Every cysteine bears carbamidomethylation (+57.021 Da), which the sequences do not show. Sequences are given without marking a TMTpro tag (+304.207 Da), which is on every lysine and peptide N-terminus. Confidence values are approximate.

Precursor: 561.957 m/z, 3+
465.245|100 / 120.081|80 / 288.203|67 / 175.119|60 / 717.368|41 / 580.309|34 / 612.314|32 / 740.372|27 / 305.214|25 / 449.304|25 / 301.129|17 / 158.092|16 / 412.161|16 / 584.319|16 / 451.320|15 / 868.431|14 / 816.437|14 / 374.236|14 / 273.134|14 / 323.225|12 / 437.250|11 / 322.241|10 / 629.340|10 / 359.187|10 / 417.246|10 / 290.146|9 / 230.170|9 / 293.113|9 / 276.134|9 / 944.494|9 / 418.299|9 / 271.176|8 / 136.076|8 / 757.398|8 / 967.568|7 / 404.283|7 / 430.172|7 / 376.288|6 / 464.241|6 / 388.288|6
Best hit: CFQQVHYEIR [99%]
PTMs: only the fixed ones
Molecular formula: C69[13C]7H115N19[15N]2O20S
Calculated monoisotopic mass: 1682.8524 Da
Cleavages seen: 9 of 9
Residues the ladder does not order: none
Assignments:
465.245|100 "b1" / 120.081|80 "F immonium" / 288.203|67 "y2" / 175.119|60 "y1" / 717.368|41 "y5" / 580.309|34 "y4" / 612.314|32 "b2" / 740.372|27 "b3" / 305.214|25 "whole tag" / 449.304|25 "n/a" / 301.129|17 "internal HY" / 158.092|16 "y1-NH3" / 412.161|16 "internal HYE-H2O" / 584.319|16 "a2" / 451.320|15 "n/a" / 868.431|14 "b4" / 816.437|14 "y6" / 374.236|14 "n/a" / 273.134|14 "internal HY-CO" / 323.225|12 "n/a" / 437.250|11 "a1" / 322.241|10 "n/a" / 629.340|10 "n/a" / 359.187|10 "y5++" / 417.246|10 "y3" / 290.146|9 "n/a" / 230.170|9 "n/a" / 293.113|9 "internal YE" / 276.134|9 "internal FQ" / 944.494|9 "y7" / 418.299|9 "n/a" / 271.176|8 "y2-NH3" / 136.076|8 "Y immonium" / 757.398|8 "n/a" / 967.568|7 "n/a" / 404.283|7 "n/a" / 430.172|7 "internal HYE" / 376.288|6 "n/a" / 464.241|6 "y7-NH3++" / 388.288|6 "n/a"

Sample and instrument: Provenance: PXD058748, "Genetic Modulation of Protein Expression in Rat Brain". Sample from Rattus norvegicus. Experimental condition: material: whole brain. enzyme=trypsin. Fragment spectra were generated by HCD and measured on Orbitrap Fusion.